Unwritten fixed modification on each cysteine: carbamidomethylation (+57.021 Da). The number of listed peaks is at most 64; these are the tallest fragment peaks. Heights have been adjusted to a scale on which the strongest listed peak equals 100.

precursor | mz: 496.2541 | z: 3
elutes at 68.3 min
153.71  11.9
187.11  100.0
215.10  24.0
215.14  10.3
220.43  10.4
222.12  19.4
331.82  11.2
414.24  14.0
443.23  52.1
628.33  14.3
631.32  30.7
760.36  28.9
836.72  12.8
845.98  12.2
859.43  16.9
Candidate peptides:
  DVATQLVETSPGNR (confidence 90%)
Modifications: none
Calculated monoisotopic mass: 1485.7423 Da
Explained intensity: 78%
Backbone bonds with an ion: 5 of 13
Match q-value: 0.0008
Assignments: 187.11 is a2, 215.10 is b2, 222.12 is y4++, 443.23 is y4, 628.33 is b6, 631.32 is y6, 760.36 is y7, 859.43 is y8

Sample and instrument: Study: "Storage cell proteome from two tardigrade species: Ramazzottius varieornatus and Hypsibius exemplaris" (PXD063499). Organisms in this study: Ramazzottius varieornatus and Hypsibius exemplaris. The sample: material: storage cells; treatment: starved 48 h. The digestion used trypsin. Fragmentation was carried out by HCD, with Orbitrap Exploris 480 as the instrument.